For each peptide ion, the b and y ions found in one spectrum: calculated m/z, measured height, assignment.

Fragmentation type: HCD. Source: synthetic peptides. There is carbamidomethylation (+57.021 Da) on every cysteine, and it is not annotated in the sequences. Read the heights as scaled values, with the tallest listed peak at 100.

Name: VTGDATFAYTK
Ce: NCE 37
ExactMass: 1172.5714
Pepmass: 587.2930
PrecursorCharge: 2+
mz_values: [147.113,201.123,248.160,373.172,411.224,482.261,629.329,730.377,801.414,916.441,973.463,1074.510]
intensity_values: [33.01,68.99,66.02,5.00,89.01,74.02,56.01,52.98,49.00,27.00,100.00,41.99]
label: ["y(1)","b(2)","y(2)","b(4)","y(3)","y(4)","y(5)","y(6)","y(7)","y(8)","y(9)","y(10)"]

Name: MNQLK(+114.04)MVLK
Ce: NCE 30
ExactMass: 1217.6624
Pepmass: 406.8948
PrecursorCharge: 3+
mz_values: [147.113,245.657,246.091,260.197,359.265,366.725,374.149,423.267,487.233,490.306,729.371,732.444,845.528,973.586]
intensity_values: [93.99,1.00,33.01,85.01,45.00,5.00,49.00,5.00,18.01,100.00,5.00,22.00,22.00,3.00]
label: ["y(1)","y(4)++","b(2)","y(2)","y(3)","y(5)++","b(3)","y(6)++","b(4)","y(4)","b(5)","y(5)","y(6)","y(7)"]

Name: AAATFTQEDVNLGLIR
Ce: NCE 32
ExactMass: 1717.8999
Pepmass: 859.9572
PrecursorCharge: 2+
mz_values: [143.081,175.119,214.119,288.203,315.166,401.287,458.309,462.235,563.282,571.393,578.820,629.344,685.436,691.341,702.878,753.402,784.504,820.384,899.531,935.411,1028.573,1156.632,1257.680,1404.748,1505.796,1576.833]
intensity_values: [24.00,20.00,25.00,12.00,26.00,7.00,33.01,7.00,4.00,13.00,2.00,3.00,36.01,3.00,1.00,1.00,37.01,2.00,52.00,2.00,71.00,58.98,100.00,40.99,9.00,3.00]
label: ["b(2)","y(1)","b(3)","y(2)","b(4)","y(3)","y(4)","b(5)","b(6)","y(5)","y(10)++","y(11)++","y(6)","b(7)","y(12)++","y(13)++","y(7)","b(8)","y(8)","b(9)","y(9)","y(10)","y(11)","y(12)","y(13)","y(14)"]

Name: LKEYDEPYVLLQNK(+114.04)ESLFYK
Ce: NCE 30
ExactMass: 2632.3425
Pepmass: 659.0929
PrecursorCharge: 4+
mz_values: [147.113,242.186,310.176,325.163,371.229,389.685,438.211,457.245,514.774,519.743,534.292,569.277,570.329,571.796,619.337,635.825,649.319,657.361,692.367,746.390,748.909,778.362,786.403,798.443,875.415,879.975,928.501,1028.541,1038.478,1137.546,1142.584,1250.630,1270.643,1383.727,1496.811]
intensity_values: [24.00,14.00,50.98,4.00,8.00,9.00,48.00,39.99,7.00,11.00,9.00,4.00,16.00,14.00,30.00,29.00,33.01,47.00,100.00,5.00,96.00,75.98,47.00,72.02,17.00,20.00,35.01,21.00,62.99,23.00,41.99,7.00,18.99,12.00,3.00]
label: ["y(1)","b(2)","y(2)","b(5)++","b(3)","b(6)++","b(7)++","y(3)","y(7)++","b(8)++","b(4)","b(9)++","y(4)","y(8)++","y(14)+++","y(9)++","b(5)","y(5)","y(10)++","b(12)++","y(11)++","b(6)","y(6)","y(12)++","b(7)","y(13)++","y(14)++","y(7)","b(8)","b(9)","y(8)","b(10)","y(9)","y(10)","y(11)"]

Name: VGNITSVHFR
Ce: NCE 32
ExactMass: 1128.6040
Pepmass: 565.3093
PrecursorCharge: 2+
mz_values: [157.097,175.119,271.140,322.187,323.177,373.701,384.224,430.243,459.246,485.272,487.264,515.775,558.315,645.347,746.394,808.431,859.478,973.521,1030.543]
intensity_values: [17.00,10.00,46.00,9.00,2.00,6.00,4.00,5.00,14.00,1.00,46.00,13.00,12.00,40.99,100.00,2.00,68.99,71.00,13.00]
label: ["b(2)","y(1)","b(3)","y(2)","y(5)++","y(6)++","b(4)","y(7)++","y(3)","b(5)","y(8)++","y(9)++","y(4)","y(5)","y(6)","b(8)","y(7)","y(8)","y(9)"]

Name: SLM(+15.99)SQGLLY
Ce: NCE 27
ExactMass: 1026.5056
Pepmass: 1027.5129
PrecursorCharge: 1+
mz_values: [182.081,201.123,295.165,348.159,435.191,563.249,593.329,620.271,733.355,827.397,846.439]
intensity_values: [2.00,5.00,7.00,46.00,18.01,29.00,13.00,72.02,100.00,8.00,43.99]
label: ["y(1)","b(2)","y(2)","b(3)","b(4)","b(5)","y(5)","b(6)","b(7)","y(7)","b(8)"]

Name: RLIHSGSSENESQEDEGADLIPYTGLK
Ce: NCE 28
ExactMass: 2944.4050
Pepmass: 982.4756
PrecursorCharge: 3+
mz_values: [147.113,260.197,270.192,317.218,376.214,383.277,418.266,484.251,520.335,541.273,581.329,605.794,607.367,649.310,664.389,678.382,713.339,751.421,777.861,791.466,835.374,838.453,899.896,904.550,928.406,963.925,967.496,1019.577,1021.438,1077.980,1081.538,1090.614,1134.522,1147.636,1210.581,1276.678,1297.613,1391.705,1425.672,1520.748,1554.714,1669.741,1735.839]
intensity_values: [4.00,2.00,1.00,8.00,1.00,10.00,10.00,4.00,13.00,10.00,3.00,16.00,5.00,10.00,2.00,100.00,12.00,2.00,13.00,15.00,23.00,2.00,15.00,8.00,7.00,6.00,6.00,15.00,30.00,18.99,5.00,6.00,10.00,17.00,10.00,6.00,5.00,9.00,4.00,6.00,2.00,1.00,2.00]
label: ["y(1)","y(2)","b(2)","y(3)","b(7)++","b(3)","y(4)","b(9)++","b(4)","b(10)++","y(5)","b(11)++","b(5)","b(12)++","b(6)","y(6)","b(13)++","b(7)","b(14)++","y(7)","b(15)++","b(8)","b(16)++","y(8)","b(17)++","b(18)++","b(9)","y(9)","b(19)++","b(20)++","b(10)","y(10)","b(21)++","y(11)","b(11)","y(12)","b(12)","y(13)","b(13)","y(14)","b(14)","b(15)","y(16)"]

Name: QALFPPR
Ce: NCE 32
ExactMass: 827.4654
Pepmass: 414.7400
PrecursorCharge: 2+
mz_values: [175.119,200.103,258.650,272.172,313.187,369.224,516.293,629.377,700.414]
intensity_values: [28.00,9.00,2.00,14.00,7.00,100.00,50.00,54.00,12.00]
label: ["y(1)","b(2)","y(4)++","y(2)","b(3)","y(3)","y(4)","y(5)","y(6)"]

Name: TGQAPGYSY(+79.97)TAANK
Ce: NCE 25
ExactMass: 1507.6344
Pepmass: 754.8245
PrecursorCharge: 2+
mz_values: [147.113,159.076,261.156,287.135,332.193,358.172,403.230,455.225,504.278,576.242,611.761,675.310,675.790,704.301,747.307,834.339,997.403,1005.371,1054.424,1151.477,1222.514]
intensity_values: [1.00,2.00,3.00,33.01,2.00,39.99,1.00,2.00,1.00,48.00,18.99,3.00,4.00,1.00,3.00,9.00,4.00,2.00,8.00,100.00,12.00]
label: ["y(1)","b(2)","y(2)","b(3)","y(3)","b(4)","y(4)","b(5)","y(5)","y(10)++","y(11)++","b(7)","y(12)++","y(13)++","y(6)","y(7)","y(8)","b(9)","y(9)","y(10)","y(11)"]

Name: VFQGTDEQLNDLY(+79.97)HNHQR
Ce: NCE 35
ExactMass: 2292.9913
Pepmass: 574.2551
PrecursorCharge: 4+
mz_values: [175.119,247.144,303.178,346.173,375.203,440.236,467.688,524.230,554.279,581.743,638.765,648.299,691.338,695.307,759.336,777.341,905.400,934.368,960.405,1047.452,1162.479,1276.522]
intensity_values: [37.99,25.00,35.01,14.00,7.00,26.00,36.01,60.01,50.00,58.98,100.00,14.00,60.99,54.00,6.00,6.00,6.00,41.99,5.00,11.00,9.00,11.00]
label: ["y(1)","b(2)","y(2)","y(5)++","b(3)","y(3)","y(6)++","y(7)++","y(4)","y(8)++","y(9)++","b(6)","y(5)","y(10)++","y(11)++","b(7)","b(8)","y(6)","y(15)++","y(7)","y(8)","y(9)"]